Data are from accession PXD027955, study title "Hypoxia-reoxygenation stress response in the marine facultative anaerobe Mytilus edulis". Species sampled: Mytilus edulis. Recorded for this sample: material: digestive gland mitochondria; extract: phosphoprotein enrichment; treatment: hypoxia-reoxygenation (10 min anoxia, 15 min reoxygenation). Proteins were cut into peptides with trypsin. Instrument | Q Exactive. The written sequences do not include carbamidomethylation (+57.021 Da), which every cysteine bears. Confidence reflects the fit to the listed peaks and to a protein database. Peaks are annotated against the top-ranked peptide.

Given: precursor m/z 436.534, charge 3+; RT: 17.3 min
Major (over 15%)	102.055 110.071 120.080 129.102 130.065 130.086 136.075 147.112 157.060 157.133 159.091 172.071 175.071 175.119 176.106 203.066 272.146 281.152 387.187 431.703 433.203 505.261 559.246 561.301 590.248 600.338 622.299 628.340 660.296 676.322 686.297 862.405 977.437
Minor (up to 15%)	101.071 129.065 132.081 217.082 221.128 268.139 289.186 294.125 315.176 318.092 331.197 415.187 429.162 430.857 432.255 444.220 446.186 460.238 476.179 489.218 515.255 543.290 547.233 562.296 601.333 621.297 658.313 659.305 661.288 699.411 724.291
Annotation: 129.102 = y1-H2O; 159.091 = Imm-W; 676.322 = y5; 147.112 = y1; 130.086 = y1-NH3; 561.301 = y4; 590.248 = y9²⁺; 862.405 = y6; 102.055 = Imm-E; 272.146 = y4-H2O²⁺; 281.152 = y4²⁺; 977.437 = y7; 431.703 = y6²⁺; 318.092 = internal SDD; 489.218 = y7²⁺; 658.313 = y5-H2O; 659.305 = y5-NH3; 543.290 = y4-H2O; 446.186 = b4; 430.857 = prec-NH3³⁺; 432.255 = y3; 429.162 = b4-NH3
Suggested sequence: KSDDWDEREK
Confidence: secure, 99%
Mods: none | Monoisotopic mass: 1306.5790 Da | Explained intensity: 46% | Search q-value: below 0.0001 | Protein match: CANX (MEDL_52461, A0A8S3U3S3) | Residues: 294-303 | Organism: Mytilus edulis | Precursor neutral mass: 1306.580 Da | Residues whose order the peaks leave open: S2-D3, R8-E9